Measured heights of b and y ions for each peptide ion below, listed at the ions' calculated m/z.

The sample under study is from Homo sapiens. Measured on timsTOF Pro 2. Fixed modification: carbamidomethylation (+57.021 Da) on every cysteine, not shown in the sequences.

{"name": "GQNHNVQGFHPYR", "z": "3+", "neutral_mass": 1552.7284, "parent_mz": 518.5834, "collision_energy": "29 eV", "ions": [[286.651, 104, "y4++"], [338.182, 87, "y2+"], [360.185, 139, "y5++"], [388.696, 78, "y6++"], [435.235, 999, "y3+"], [437.189, 37, "b4+"], [502.259, 93, "y8++"], [551.232, 141, "b5+"], [559.281, 70, "y9++"], [560.258, 91, "b10++"], [572.294, 122, "y4+"], [627.810, 82, "y10++"], [650.300, 79, "b6+"], [684.831, 178, "y11++"], [719.362, 73, "y5+"], [776.384, 191, "y6+"], [778.359, 65, "b7+"], [835.381, 99, "b8+"], [904.442, 153, "y7+"], [982.449, 36, "b9+"], [1003.511, 32, "y8+"], [1117.554, 110, "y9+"], [1119.508, 37, "b10+"]]}

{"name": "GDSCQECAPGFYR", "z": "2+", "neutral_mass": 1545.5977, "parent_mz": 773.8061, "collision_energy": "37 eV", "ions": [[260.088, 153, "b3+"], [338.182, 145, "y2+"], [420.118, 171, "b4+"], [485.251, 227, "y3+"], [542.272, 322, "y4+"], [548.177, 275, "b5+"], [639.325, 999, "y5+"], [677.220, 208, "b6+"], [710.362, 271, "y6+"], [837.250, 167, "b7+"], [870.393, 340, "y7+"], [908.287, 252, "b8+"], [999.435, 400, "y8+"], [1005.340, 155, "b9+"], [1127.494, 105, "y9+"]]}

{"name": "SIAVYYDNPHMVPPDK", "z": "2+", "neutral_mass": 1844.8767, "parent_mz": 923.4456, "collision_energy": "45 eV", "ions": [[272.160, 999, "b3+"], [359.193, 581, "y3+"], [371.229, 630, "b4+"], [456.245, 766, "y4+"], [534.292, 459, "b5+"], [555.314, 780, "y5+"], [686.354, 897, "y6+"], [920.466, 424, "y8+"], [1160.537, 363, "b10+"], [1312.599, 308, "y11+"], [1390.646, 452, "b12+"], [1475.662, 212, "y12+"]]}

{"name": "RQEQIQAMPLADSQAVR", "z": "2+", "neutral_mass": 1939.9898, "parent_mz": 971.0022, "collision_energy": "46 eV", "ions": [[542.268, 711, "b4+"], [560.315, 313, "y5+"], [655.352, 999, "b5+"], [783.411, 720, "b6+"], [854.448, 542, "b7+"], [956.516, 249, "y9+"], [985.488, 432, "b8+"], [1158.594, 646, "y11+"], [1527.795, 124, "y14+"]]}